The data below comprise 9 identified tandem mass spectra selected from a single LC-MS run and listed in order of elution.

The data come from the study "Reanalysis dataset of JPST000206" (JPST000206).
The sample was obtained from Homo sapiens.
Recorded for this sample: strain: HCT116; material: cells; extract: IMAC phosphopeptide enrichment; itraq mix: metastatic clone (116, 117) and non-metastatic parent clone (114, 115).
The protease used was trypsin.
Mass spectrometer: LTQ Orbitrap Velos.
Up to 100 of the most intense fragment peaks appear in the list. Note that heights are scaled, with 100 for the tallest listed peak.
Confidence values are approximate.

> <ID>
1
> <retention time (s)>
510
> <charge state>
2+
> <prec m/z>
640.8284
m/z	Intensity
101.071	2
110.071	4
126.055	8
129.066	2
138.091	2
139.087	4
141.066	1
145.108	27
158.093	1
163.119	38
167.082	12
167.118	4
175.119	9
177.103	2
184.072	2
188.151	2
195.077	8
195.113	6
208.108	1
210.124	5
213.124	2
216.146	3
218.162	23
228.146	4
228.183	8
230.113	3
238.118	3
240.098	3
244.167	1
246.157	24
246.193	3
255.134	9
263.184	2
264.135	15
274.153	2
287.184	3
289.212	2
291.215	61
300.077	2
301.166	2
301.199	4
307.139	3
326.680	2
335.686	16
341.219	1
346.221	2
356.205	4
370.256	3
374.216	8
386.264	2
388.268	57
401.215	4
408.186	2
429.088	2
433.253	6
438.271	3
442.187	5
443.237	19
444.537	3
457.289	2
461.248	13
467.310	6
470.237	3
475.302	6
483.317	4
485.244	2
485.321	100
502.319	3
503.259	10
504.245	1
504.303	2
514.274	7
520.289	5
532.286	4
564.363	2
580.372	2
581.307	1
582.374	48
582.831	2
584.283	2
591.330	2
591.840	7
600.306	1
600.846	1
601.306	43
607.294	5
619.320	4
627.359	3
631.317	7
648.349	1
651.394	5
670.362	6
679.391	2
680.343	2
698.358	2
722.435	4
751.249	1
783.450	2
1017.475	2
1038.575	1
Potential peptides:
1) [iTRAQ4plex]-TQSAS[Phospho]PPPK[iTRAQ4plex], 99%
Peak annotations: 485.321 y3+; 291.215 y1+; 388.268 y2+; 582.374 y4+; 601.306 b5-H3PO4+; 145.108 tag ion; 246.157 b1+; 218.162 a1+; 443.237 b3-H2O+; 461.248 b3+; 374.216 b2+; 591.840 precursor-H3PO4++; 514.274 b4-H2O+; 195.113 int. PP; 433.253 a3+; 467.310 y3-H2O+; 651.394 y5-H3PO4+; 356.205 b2-H2O+; 532.286 b4+; 167.118 int. PP-CO; 722.435 y6-H3PO4+; 370.256 y2-H2O+; 101.071 imm. Q; 564.363 y4-H2O+; 346.221 a2+; 698.358 b6-H3PO4+

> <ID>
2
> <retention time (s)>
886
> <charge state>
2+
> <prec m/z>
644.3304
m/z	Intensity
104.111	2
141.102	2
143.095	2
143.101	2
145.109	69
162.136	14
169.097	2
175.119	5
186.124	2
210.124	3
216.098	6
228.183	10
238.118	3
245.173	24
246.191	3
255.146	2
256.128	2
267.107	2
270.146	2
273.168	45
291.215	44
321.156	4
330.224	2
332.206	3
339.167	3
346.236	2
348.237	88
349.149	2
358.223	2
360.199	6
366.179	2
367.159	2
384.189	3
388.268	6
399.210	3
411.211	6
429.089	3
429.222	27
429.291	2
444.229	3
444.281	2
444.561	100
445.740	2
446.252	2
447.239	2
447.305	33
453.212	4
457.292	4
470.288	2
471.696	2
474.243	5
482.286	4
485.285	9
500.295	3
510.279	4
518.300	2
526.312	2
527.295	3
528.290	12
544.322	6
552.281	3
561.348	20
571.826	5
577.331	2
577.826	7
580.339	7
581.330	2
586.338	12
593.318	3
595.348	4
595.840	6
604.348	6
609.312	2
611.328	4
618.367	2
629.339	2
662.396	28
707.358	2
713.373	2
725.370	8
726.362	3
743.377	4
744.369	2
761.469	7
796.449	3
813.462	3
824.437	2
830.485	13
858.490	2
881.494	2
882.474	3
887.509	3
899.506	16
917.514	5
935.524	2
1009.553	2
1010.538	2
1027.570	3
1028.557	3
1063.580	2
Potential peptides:
1) [iTRAQ4plex]-QSS[Phospho]VTNVGK[iTRAQ4plex], 99%
Peak annotations: 348.237 y2+; 145.109 tag ion; 273.168 b1+; 291.215 y1+; 447.305 y3+; 662.396 y5+; 429.222 b3-H3PO4+; 245.173 a1+; 561.348 y4+; 830.485 y7-H3PO4+; 528.290 b4-H3PO4+; 761.469 y6+; 360.199 b2+; 216.098 int. TN; 544.322 y4-NH3+; 917.514 y8-H3PO4+; 595.348 precursor-H3PO4++; 743.377 b6-H3PO4+; 332.206 a2+; 629.339 b5-H3PO4+; 429.291 y3-H2O+; 330.224 y2-H2O+

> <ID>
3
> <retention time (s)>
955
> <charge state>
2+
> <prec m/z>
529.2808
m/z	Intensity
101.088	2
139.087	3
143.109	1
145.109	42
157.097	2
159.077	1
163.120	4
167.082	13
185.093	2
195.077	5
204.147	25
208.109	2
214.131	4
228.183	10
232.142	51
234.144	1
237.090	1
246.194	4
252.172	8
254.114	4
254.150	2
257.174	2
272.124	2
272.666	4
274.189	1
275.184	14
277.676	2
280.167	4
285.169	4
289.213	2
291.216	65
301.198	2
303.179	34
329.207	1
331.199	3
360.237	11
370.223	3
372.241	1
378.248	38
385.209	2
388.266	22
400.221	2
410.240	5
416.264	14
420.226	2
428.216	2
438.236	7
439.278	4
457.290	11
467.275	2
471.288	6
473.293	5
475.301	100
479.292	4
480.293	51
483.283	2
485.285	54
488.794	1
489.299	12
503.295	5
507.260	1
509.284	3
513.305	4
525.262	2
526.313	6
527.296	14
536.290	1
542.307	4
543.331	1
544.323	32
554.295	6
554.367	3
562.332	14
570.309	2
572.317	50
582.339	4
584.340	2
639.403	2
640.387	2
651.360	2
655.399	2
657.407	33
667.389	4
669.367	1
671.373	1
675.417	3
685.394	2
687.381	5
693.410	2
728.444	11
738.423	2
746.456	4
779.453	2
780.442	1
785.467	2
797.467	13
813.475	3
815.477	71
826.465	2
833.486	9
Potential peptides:
1) [iTRAQ4plex]-SALS[Phospho]PSK[iTRAQ4plex], 99%
Peak annotations: 475.301 y3+; 291.216 y1+; 485.285 b4-H3PO4+; 232.142 b1+; 480.293 precursor-H3PO4++; 145.109 tag ion; 378.248 y2+; 303.179 b2+; 657.407 y5-H3PO4+; 544.323 y4-H3PO4+; 204.147 a1+; 388.266 a3+; 416.264 b3+; 275.184 a2+; 167.082 int. PS-H2O; 457.290 y3-H2O+; 360.237 y2-H2O+; 728.444 y6-H3PO4+; 582.339 b5-H3PO4+; 285.169 b2-H2O+; 272.666 y4-H3PO4++; 185.093 int. PS; 157.097 int. PS-CO; 274.189 y1-NH3+; 669.367 b6-H3PO4+; 329.207 y5-H3PO4++

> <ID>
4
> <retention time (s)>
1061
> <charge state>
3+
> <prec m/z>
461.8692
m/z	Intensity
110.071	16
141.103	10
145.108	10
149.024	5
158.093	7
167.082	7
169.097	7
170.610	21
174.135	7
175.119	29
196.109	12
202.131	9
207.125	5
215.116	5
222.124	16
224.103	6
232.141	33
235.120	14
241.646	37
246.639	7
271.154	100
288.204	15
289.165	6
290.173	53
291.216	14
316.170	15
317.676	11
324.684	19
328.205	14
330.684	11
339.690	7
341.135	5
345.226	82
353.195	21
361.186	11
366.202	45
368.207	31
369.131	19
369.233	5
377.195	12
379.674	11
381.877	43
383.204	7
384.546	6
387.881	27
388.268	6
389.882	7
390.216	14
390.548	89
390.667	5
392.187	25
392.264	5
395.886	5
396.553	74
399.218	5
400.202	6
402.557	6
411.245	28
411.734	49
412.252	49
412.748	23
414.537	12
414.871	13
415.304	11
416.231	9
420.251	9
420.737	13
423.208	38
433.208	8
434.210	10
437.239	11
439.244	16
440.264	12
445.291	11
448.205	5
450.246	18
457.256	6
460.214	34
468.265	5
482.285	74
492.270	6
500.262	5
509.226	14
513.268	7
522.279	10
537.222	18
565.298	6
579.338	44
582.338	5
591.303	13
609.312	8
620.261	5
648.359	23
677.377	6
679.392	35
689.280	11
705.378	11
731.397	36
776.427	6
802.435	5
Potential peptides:
1) [iTRAQ4plex]-GS[Phospho]PATS[Phospho]PHLGR, 98%
Peak annotations: 271.154 b2-H3PO4+; 345.226 y3+; 482.285 y4+; 290.173 y5++; 579.338 y5+; 241.646 y4++; 232.141 y2+; 368.207 b3-H3PO4+; 175.119 y1+; 648.359 y6-H3PO4+; 369.131 b2+; 324.684 y6-H3PO4++; 537.222 b4+; 110.071 imm. H; 439.244 b4-H3PO4+; 509.226 a4+; 202.131 b1+; 158.093 y1-NH3+; 174.135 a1+; 215.116 y2-NH3+; 620.261 b5-H2O+; 341.135 a2+

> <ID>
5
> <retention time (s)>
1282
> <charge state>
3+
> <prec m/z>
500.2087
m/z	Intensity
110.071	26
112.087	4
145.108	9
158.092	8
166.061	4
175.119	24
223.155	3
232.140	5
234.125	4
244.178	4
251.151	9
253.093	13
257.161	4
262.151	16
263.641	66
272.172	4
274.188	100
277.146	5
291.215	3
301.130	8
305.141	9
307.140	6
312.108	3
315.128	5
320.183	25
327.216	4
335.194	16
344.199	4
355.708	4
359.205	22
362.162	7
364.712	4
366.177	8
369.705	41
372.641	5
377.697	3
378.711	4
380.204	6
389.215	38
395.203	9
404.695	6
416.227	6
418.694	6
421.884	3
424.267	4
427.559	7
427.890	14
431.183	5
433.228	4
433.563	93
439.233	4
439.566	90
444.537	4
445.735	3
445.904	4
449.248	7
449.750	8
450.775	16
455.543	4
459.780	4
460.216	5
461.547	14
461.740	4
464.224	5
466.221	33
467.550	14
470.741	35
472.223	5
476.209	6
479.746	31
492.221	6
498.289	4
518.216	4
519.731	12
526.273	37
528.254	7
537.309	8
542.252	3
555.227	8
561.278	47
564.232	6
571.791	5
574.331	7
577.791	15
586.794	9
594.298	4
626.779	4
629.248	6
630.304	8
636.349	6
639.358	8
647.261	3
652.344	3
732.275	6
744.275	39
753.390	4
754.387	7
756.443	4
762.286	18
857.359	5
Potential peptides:
1) [iTRAQ4plex]-C[Carbamidomethyl]GS[Phospho]SEDLHDVR, 85%
2) [iTRAQ4plex]-C[Carbamidomethyl]GSS[Phospho]EDLHDVR, 15%
The doubt is over which residue is modified.
Peak annotations for the leading candidate: 274.188 y2+; 263.641 y4++; 389.215 y3+; 526.273 y4+; 110.071 imm. H; 320.183 y5++; 175.119 y1+; 762.286 b6-H3PO4+; 467.550 precursor-H3PO4+++; 145.108 tag ion; 305.141 b1+; 158.092 y1-NH3+; 639.358 y5+; 366.177 int. DLH; 754.387 y6+; 362.162 b2+; 564.232 b9-H3PO4++; 431.183 b3-H3PO4+; 277.146 a1+; 518.216 b4-H3PO4+; 112.087 imm. R-NH3; 257.161 y2-NH3+; 647.261 b5-H3PO4+; 377.697 y6++

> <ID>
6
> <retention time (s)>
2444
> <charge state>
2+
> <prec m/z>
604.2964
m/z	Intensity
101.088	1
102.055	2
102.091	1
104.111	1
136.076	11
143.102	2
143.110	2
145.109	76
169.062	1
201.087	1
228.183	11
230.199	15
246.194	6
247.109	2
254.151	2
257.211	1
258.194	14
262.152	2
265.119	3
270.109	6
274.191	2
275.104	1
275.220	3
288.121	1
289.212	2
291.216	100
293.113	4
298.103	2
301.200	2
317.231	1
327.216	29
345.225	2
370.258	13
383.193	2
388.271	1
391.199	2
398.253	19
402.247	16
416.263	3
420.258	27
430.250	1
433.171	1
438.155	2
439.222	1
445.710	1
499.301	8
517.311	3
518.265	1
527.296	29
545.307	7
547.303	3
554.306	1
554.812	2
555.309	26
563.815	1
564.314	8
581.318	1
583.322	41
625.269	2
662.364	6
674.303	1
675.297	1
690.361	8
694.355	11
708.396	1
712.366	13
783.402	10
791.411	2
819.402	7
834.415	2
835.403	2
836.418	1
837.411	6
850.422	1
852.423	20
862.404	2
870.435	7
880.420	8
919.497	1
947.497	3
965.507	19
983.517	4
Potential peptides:
1) [iTRAQ4plex]-LS[Phospho]AEYEK[iTRAQ4plex], 99%
Peak annotations: 291.216 y1+; 145.109 tag ion; 583.322 y3+; 327.216 b2-H3PO4+; 527.296 b4-H3PO4+; 420.258 y2+; 555.309 precursor-H3PO4++; 852.423 y6-H3PO4+; 398.253 b3-H3PO4+; 402.247 y2-H2O+; 230.199 a1+; 258.194 b1+; 712.366 y4+; 136.076 imm. Y; 694.355 y4-H2O+; 783.402 y5+; 690.361 b5-H3PO4+; 819.402 b6-H3PO4+; 293.113 int. EY; 265.119 int. EY-CO; 102.055 imm. E; 274.191 y1-NH3+; 625.269 b4+; 201.087 int. AE; 275.104 int. EY-H2O

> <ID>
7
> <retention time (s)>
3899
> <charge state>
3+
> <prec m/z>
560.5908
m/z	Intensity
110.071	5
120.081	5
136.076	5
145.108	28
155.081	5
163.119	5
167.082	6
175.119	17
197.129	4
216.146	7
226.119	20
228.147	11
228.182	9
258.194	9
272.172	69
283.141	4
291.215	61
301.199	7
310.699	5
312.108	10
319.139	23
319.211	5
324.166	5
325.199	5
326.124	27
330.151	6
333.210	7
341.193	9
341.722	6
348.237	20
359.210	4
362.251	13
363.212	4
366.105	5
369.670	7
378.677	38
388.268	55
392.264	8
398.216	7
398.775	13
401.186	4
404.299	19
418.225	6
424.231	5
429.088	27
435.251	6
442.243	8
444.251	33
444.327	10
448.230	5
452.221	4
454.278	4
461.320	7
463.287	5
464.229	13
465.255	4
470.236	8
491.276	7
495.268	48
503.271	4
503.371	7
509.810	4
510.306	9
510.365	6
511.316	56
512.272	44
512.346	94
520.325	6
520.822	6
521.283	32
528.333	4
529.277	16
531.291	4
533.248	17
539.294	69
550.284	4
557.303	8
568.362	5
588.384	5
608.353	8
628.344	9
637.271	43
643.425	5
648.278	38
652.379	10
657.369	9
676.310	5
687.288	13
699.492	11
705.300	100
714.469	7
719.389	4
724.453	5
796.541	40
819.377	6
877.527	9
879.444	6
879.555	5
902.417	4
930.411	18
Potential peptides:
1) [iTRAQ4plex]-LC[Carbamidomethyl]DDGPQLPTS[Phospho]PR, 90%
2) [iTRAQ4plex]-LC[Carbamidomethyl]DDGPQLPT[Phospho]SPR, 10%
The doubt is over which residue is modified.
Peak annotations for the leading candidate: 705.300 b5+; 272.172 y2+; 539.294 y5-H3PO4+; 637.271 y5+; 648.278 b4+; 145.108 tag ion; 319.139 y5++; 930.411 b7+; 175.119 y1+; 533.248 b3+; 687.288 b5-H2O+; 652.379 y6-H3PO4+; 258.194 b1+; 341.193 y3-H3PO4+; 442.243 y4-H3PO4+; 418.225 b2+; 366.105 int. PTS[Phospho]; 902.417 a7+; 283.141 int. GPQ

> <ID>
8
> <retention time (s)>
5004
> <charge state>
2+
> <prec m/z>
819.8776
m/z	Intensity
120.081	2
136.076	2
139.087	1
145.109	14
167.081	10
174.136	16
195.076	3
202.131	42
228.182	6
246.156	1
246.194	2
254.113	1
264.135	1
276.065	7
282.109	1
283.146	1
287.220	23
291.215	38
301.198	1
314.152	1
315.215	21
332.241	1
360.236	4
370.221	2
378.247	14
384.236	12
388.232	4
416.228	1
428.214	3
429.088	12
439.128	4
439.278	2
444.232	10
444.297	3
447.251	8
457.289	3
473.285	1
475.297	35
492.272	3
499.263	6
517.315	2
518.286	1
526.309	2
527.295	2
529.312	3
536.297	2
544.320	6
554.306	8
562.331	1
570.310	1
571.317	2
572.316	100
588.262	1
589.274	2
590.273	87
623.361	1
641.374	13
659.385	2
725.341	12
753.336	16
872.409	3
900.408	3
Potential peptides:
1) [iTRAQ4plex]-GIC[Carbamidomethyl]DYFPS[Phospho]PSK[iTRAQ4plex], 99%
Peak annotations: 590.273 b4+; 202.131 b1+; 291.215 y1+; 475.297 y3+; 287.220 a2+; 315.215 b2+; 753.336 b5+; 174.136 a1+; 145.109 tag ion; 378.247 y2+; 641.374 y5-H3PO4+; 725.341 a5+; 447.251 a3+; 276.065 int. C[Carbamidomethyl]D; 544.320 y4-H3PO4+; 360.236 y2-H2O+; 439.128 int. C[Carbamidomethyl]DY; 457.289 y3-H2O+; 872.409 a6+; 900.408 b6+; 120.081 imm. F; 136.076 imm. Y

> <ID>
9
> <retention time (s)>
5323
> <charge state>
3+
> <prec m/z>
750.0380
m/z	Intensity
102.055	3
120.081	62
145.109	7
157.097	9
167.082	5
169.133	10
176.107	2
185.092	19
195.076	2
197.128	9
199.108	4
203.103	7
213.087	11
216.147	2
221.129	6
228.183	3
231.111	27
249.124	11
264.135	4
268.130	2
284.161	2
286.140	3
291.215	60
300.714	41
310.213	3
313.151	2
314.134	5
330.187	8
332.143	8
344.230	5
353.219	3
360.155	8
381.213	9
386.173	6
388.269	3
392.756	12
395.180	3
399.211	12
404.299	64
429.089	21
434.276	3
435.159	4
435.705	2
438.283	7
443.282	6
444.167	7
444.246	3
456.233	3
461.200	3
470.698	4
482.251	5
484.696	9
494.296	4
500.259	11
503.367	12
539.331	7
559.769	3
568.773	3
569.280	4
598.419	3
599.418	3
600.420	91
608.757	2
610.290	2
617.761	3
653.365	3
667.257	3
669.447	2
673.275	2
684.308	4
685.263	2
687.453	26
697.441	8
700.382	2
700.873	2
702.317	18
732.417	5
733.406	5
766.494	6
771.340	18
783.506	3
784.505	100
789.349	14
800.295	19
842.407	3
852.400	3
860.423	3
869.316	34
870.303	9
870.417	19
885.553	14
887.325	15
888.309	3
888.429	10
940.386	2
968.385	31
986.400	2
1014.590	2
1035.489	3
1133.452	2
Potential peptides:
1) [iTRAQ4plex]-ANS[Phospho]TSDSVFTETPSPVLK[iTRAQ4plex], 90%
2) [iTRAQ4plex]-ANST[Phospho]SDSVFTETPSPVLK[iTRAQ4plex], 5%
The doubt is over which residue is modified.
Peak annotations for the leading candidate: 784.505 y6+; 600.420 y4+; 404.299 y2+; 120.081 imm. F; 291.215 y1+; 300.714 y4++; 869.316 b7-H2O+; 968.385 b8-H2O+; 231.111 int. FT-H2O; 687.453 y5+; 800.295 b6+; 185.092 int. PS; 702.317 b6-H3PO4+; 887.325 b7+; 885.553 y7+; 789.349 b7-H3PO4+; 399.211 b3-H3PO4+; 503.367 y3+; 392.756 y6++; 249.124 int. FT; 500.259 b4-H3PO4+; 169.133 int. PV-CO; 157.097 int. PS-CO; 197.128 int. PV; 381.213 int. PSPV; 870.303 b7-NH3+; 330.187 b2+; 332.143 int. TET; 145.109 tag ion; 766.494 y6-H2O+; 221.129 int. FT-CO; 443.282 y7++; 167.082 int. PS-H2O; 314.134 int. TET-H2O; 344.230 y5++; 199.108 int. TP; 494.296 int. PSPVL; 310.213 int. PVL; 102.055 imm. E; 1035.489 b9-H3PO4+; 286.140 int. TPS; 667.257 b5-H2O+; 434.276 y7-H2O++; 284.161 int. SPV; 669.447 y5-H2O+; 685.263 b5+; 268.130 int. TPS-H2O; 986.400 b8+; 1014.590 y8+; 216.147 b1+